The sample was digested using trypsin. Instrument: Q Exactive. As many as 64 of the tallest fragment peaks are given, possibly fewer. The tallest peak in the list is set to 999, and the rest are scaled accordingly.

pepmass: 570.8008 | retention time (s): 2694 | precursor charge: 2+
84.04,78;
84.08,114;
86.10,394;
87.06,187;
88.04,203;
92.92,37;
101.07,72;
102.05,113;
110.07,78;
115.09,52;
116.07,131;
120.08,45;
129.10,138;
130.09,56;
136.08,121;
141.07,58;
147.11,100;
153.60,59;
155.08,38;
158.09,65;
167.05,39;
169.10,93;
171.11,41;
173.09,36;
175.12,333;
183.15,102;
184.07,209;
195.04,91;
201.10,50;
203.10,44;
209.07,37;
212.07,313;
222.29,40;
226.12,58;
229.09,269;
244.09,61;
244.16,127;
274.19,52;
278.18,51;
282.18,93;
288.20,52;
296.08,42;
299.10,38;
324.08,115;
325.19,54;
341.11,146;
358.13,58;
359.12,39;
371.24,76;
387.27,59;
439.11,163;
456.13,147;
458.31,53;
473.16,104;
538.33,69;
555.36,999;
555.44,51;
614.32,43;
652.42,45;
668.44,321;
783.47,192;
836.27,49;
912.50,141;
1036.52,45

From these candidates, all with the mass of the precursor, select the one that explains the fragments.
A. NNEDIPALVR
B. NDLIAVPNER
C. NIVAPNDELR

Select A (NNEDIPALVR). How many b and y ions does each candidate match? 11 for A, 2 for B and 2 for C.

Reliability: firm, 99%
Peak identities:
imm(E-H2O) 84.04
imm(L/I) 86.10
a1 87.06
imm(D) 88.04
imm(E) 102.05
y1-NH3 158.09
internal PA 169.10
y1 175.12
a2 201.10
b2-NH3 212.07
b2 229.09
internal NE 244.09
y2 274.19
y5++ 278.18
internal IPA 282.18
b3-NH3 341.11
b3 358.13
internal NED 359.12
y3 387.27
b4-NH3 456.13
y4 458.31
b4 473.16
y5-NH3 538.33
y5 555.36
y6 668.44
y7 783.47